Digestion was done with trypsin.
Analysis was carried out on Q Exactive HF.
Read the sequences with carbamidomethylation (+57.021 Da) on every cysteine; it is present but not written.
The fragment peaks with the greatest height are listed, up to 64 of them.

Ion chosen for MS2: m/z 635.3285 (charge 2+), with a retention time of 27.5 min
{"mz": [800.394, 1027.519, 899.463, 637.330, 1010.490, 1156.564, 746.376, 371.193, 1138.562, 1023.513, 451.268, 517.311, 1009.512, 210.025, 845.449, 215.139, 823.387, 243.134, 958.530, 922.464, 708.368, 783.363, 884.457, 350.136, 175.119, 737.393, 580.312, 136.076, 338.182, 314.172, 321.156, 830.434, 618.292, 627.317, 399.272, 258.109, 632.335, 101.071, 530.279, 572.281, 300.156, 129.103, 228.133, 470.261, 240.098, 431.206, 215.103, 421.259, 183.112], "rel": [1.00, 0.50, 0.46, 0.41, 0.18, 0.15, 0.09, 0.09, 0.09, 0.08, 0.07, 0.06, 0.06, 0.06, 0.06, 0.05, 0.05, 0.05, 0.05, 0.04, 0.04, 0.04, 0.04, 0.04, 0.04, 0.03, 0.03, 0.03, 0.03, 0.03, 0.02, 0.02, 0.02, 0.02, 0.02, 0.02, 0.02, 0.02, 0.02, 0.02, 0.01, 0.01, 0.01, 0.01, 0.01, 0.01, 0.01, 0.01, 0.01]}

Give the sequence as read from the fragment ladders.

The neutral mass of the precursor (m/z 635.3285, 2+) is 1268.642 Da.

y ladder from the C-terminus, baseline water + proton = 19.018:
y1 175.119: +156.101 = R
y2 338.182: +163.063 = Y
y3 451.268: +113.086 = L/I
y4 580.312: +129.044 = E
y5 637.330: +57.018 = G
y6 800.394: +163.064 = Y
y7 899.463: +99.069 = V
y8 1027.519: +128.056 = Q
y9 1156.564: +129.045 = E
From the last y ion to the intact peptide (MH+): 113.09 = L/I

b ions in order from the N-terminus, measured from a proton (1.007):
b2 243.134: +242.127 = a gap that could be E + L/I, or K + N
b3 371.193: +128.059 = Q
b4 470.261: +99.068 = V

Sequence matched: LEQVYGEIYR (theoretical mass 1268.640 Da). The ladders do not distinguish L from I.

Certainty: 99%
Ion assignments:
| m/z | ion |
|---|---|
| 800.394 | y6 |
| 1027.519 | y8 |
| 899.463 | y7 |
| 637.330 | y5 |
| 1010.490 | y8-NH3 |
| 1156.564 | y9 |
| 371.193 | b3 |
| 1138.562 | y9-H2O |
| 451.268 | y3 |
| 1009.512 | y8-H2O |
| 215.139 | a2 |
| 243.134 | b2 |
| 783.363 | y6-NH3 |
| 350.136 | internal-YGE |
| 175.119 | y1 |
| 580.312 | y4 |
| 136.076 | Y immonium |
| 338.182 | y2 |
| 321.156 | y2-NH3 |
| 258.109 | internal-EQ |
| 101.071 | Q immonium |
| 300.156 | internal-GEI |
| 228.133 | internal-QV |
| 470.261 | b4 |
| 240.098 | internal-EQ-H2O |